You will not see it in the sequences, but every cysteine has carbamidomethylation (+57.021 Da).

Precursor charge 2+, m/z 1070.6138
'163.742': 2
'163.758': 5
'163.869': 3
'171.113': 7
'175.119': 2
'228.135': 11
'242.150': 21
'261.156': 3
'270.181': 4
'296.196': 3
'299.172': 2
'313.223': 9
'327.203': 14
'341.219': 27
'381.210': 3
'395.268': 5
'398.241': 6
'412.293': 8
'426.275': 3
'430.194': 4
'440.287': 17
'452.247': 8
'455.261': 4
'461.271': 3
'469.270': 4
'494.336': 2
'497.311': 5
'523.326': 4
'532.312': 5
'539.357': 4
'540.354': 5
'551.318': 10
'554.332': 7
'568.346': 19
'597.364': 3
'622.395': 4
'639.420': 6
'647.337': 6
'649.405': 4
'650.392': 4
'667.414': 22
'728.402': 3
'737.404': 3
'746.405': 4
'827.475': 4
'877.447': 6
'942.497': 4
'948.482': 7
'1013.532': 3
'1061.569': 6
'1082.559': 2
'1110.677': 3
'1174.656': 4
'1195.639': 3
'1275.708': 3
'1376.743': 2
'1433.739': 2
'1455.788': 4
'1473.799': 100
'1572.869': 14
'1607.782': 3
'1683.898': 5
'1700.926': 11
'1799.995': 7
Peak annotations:
mz,ion
171.11,b2
228.14,internal VQ
242.15,b3
261.16,y3
270.18,internal AVV
299.17,internal AIGG
313.22,a4
327.20,internal VVQ
341.22,b4
398.24,internal AVVQ
412.29,a5
440.29,b5
540.35,a6
551.32,b6-17
568.35,b6
597.36,internal PTTLLA
639.42,a7
649.41,b7-18
650.39,b7-17
667.41,b7
728.40,y15-18^2
737.40,y15^2
877.45,y9
948.48,y10
1061.57,y11
1174.66,y12
1275.71,y13
1376.74,y14
1455.79,y15-18
1473.80,y15
1572.87,y16
1683.90,y17-17
1700.93,y17
1800.00,y18
Interpretation: GIAVVQVPTTLLAM[Oxidation]VDAAIGGK [very strong]
Modified residues: oxidation on M14 | Neutral mass: 2139.213 Da | Order not fixed by the main ion series: G1-I2, M14-I19, G20-K22

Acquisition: Protease for the digest: trypsin. Recorded with HCD fragmentation (instrument: Q Exactive).